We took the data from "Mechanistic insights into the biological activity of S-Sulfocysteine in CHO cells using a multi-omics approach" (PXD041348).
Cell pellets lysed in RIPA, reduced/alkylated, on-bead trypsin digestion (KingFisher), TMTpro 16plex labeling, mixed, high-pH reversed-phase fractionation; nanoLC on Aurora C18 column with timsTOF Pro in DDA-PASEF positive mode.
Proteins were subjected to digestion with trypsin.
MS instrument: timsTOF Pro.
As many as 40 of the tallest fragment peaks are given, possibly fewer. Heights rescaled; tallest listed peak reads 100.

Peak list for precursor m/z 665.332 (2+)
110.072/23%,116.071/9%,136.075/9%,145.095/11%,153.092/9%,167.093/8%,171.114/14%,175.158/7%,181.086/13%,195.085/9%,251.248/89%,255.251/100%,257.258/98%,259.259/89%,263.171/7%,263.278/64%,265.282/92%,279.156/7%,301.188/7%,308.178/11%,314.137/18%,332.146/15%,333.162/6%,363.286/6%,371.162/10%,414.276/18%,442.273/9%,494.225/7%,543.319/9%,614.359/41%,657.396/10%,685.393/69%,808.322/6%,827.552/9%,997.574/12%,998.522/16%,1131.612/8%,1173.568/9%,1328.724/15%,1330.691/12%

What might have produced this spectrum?
(tmtpro)-HTAAPTDPTD, probability 99%

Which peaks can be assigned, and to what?
332.146 y3 | 442.273 b1 | 543.319 b2 | 614.359 b3 | 685.393 b4 | 998.522 b7 | 314.137 y3-H2O | 414.276 a1 | 657.396 a4 | 110.072 immonium H

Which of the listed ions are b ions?
b1, b2, b3, b4 and b7.